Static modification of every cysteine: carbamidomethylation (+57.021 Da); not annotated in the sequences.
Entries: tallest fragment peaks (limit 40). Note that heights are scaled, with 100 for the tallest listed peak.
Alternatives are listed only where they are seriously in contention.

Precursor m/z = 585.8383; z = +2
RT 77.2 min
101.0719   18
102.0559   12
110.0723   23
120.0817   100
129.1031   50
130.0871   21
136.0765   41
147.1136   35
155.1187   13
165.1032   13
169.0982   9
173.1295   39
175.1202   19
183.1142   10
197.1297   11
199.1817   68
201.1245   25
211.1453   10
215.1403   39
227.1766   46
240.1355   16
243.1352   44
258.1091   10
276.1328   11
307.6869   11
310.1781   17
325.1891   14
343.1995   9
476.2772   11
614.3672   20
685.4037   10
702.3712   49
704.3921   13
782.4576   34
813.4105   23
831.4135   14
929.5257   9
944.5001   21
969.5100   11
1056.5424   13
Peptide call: LLIEPESIEK
Conf.: 99%
Modified residues: none
Molecular formula: C53H91N11O18
Matched intensity: 37%
Bonds covered: 5 of 9
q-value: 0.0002
Taxon: Candida albicans
Explained peaks:
imm. E	102.0559
y1-H2O	129.1031
y1-NH3	130.0871
y1	147.1136
a2	199.1817
b2	227.1766
y4	476.2772
y6	702.3712
y7-H2O	813.4105
y7	831.4135
y8	944.5001

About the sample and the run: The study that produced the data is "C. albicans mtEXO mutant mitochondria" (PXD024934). Sample source (organism): Candida albicans. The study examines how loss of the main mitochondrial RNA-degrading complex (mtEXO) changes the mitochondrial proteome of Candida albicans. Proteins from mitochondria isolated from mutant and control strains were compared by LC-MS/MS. Recorded for this sample: material: isolated mitochondria; extract: FASP trypsin digest. Proteins were proteolysed with trypsin. The peptide ions were fragmented by HCD; the mass spectrometer was LTQ Orbitrap Elite.